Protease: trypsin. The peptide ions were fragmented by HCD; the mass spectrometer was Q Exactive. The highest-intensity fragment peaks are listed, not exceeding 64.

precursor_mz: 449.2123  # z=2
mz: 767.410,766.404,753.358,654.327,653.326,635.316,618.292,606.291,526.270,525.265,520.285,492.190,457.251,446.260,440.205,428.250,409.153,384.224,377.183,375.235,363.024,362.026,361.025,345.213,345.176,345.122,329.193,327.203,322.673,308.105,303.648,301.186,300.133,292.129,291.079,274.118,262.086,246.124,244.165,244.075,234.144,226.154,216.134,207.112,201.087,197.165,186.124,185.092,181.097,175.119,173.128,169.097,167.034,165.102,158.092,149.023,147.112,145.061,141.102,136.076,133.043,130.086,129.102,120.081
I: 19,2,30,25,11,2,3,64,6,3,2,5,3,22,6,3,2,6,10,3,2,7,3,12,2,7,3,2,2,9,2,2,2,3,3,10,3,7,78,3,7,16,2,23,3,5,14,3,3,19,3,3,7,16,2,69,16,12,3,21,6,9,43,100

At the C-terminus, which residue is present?
K = lysine.

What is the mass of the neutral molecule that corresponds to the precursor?
Subtract 1.00728 from the m/z and multiply the result by 2: 896.410 Da.

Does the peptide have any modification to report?
Yes. Modification(s): carbamidomethylation on C4.

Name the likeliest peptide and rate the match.
* GSFC[+57.0215]TTPK	0.99

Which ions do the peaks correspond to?
* 147.112 = y1
* 244.165 = y2
* 345.213 = y3
* 446.260 = y4
* 606.291 = y5
* 303.648 = y5(2+)
* 753.358 = y6
* 377.183 = y6(2+)
* 145.061 = b2
* 292.129 = b3
* 129.102 = y1-H2O
* 130.086 = y1-NH3
* 226.154 = y2-H2O
* 327.203 = y3-H2O
* 428.250 = y4-H2O
* 274.118 = b3-H2O
* 440.205 = precursor-H2O(2+)
* 244.075 = int C[+57.0215]T-H2O
* 262.086 = int C[+57.0215]T
* 308.105 = int FC[+57.0215]
* 409.153 = int FC[+57.0215]T
* 120.081 = immonium F
* 133.043 = immonium C(cam)

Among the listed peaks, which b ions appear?
b2 and b3.

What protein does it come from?
Alpha-1,2-mannosyltransferase MNN5 (MNN5, P46982), residues 535 to 542.